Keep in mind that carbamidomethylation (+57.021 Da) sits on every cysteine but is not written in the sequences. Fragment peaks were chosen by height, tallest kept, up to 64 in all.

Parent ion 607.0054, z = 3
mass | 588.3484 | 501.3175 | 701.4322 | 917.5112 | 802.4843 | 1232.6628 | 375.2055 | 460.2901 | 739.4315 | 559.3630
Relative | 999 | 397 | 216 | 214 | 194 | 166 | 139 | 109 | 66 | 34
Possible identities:
* GLFGIVSDIDTLSGGIVR 90%
PTMs: none
Chemical formula: C81H135N21O26
Calculated monoisotopic mass: 1817.9887 Da
Mass error: +3.1 ppm
Bond coverage: 7 of 17
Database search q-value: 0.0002
Precursor neutral mass: 1817.994 Da
What each peak is:
375.2055  b4
501.3175  y5
588.3484  y6
701.4322  y7
802.4843  y8
917.5112  y9
1232.6628  y12

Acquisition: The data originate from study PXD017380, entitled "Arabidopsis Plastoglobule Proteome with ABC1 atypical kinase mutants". The origin of the sample is Arabidopsis thaliana. The sample: strain: Col-0; time: 2.5 weeks growth; medium: soil, 16 hour photoperiod. Digestion: trypsin. These spectra were measured on Q Exactive.